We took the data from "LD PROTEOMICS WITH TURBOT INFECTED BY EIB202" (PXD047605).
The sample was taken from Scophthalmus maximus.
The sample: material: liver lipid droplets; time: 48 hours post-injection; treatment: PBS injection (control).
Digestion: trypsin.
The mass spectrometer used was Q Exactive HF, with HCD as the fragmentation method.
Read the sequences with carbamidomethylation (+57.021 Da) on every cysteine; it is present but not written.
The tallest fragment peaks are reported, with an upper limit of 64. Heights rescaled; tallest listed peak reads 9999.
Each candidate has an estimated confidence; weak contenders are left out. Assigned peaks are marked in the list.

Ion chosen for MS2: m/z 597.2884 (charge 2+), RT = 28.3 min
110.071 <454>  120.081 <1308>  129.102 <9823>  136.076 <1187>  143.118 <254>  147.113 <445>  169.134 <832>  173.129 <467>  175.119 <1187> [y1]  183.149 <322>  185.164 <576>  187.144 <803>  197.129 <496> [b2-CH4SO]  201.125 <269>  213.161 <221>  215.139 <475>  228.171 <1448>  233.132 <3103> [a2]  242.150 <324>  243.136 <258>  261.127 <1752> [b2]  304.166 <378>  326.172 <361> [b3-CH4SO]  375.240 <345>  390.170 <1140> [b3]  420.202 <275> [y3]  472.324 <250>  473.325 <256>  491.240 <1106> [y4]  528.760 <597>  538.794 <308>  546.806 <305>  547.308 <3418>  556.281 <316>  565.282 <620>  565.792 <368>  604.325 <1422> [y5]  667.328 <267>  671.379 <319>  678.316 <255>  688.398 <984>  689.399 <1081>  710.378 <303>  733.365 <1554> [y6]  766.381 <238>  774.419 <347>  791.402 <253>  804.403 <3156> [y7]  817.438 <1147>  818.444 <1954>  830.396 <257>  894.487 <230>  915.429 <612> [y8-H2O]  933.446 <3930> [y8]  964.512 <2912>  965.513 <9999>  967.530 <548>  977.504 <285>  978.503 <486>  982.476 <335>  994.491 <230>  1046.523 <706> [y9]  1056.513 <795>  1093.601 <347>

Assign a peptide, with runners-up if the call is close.
M[+15.9949]LEAELANMR [very strong, 99%]

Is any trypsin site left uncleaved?
No missed cleavages.

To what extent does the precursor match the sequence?
Using the theoretical m/z of 597.2863, one obtains an error of +3.5 ppm.

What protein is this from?
Putative keratin type I cytoskeletal 14-like (SMAX5B_001895, A0A2U9BRX5), residues 699 to 708 (not unique: other genes encoding it, 1).